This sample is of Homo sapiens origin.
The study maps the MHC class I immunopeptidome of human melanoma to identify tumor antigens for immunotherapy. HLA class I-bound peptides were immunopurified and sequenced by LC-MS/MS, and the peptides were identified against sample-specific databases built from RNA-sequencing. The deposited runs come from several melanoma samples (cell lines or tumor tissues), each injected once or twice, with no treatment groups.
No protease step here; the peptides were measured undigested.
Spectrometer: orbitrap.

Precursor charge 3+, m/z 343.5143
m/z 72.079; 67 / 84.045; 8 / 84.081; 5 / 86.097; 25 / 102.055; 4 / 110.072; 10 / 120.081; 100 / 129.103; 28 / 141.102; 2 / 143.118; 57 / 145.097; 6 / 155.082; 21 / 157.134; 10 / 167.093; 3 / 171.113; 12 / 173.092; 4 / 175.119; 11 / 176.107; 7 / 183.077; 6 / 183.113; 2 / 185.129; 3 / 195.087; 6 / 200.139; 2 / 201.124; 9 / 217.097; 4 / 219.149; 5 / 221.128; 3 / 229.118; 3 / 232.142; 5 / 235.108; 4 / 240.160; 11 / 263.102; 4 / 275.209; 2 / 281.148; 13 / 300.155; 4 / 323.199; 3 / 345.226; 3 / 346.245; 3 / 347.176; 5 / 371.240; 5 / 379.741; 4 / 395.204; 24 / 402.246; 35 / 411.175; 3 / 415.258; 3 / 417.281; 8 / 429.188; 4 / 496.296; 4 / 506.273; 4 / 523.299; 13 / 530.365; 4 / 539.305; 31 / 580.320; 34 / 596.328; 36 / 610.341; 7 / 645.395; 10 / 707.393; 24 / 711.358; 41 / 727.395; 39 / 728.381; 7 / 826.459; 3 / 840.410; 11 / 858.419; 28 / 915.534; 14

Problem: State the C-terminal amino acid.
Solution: Arginine, R.

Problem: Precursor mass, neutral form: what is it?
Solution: 1027.521 Da, i.e. (m/z − 1.00728) × 3.

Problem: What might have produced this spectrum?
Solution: AVFDGHGGIR
ID confidence: very strong
Close rivals: n/a

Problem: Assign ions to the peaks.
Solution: 72.079 (imm(V)), 86.097 (imm(L/I)), 110.072 (imm(H)), 120.081 (imm(F)), 143.118 (a2), 167.093 (internal GH-CO), 171.113 (b2), 175.119 (y1), 195.087 (internal GH), 235.108 (internal FD-CO), 263.102 (internal FD), 345.226 (y3), 347.176 (y7-H2O(2+)), 402.246 (y4), 539.305 (y5), 596.328 (y6), 711.358 (y7), 840.410 (y8-H2O), 858.419 (y8)
Looks chimeric with: EAVFGKYGR (3+, m/z 342.85): 232.142 (y2), 300.155 (b3), 395.204 (y3), 523.299 (y4), 580.320 (y5), 826.459 (y7)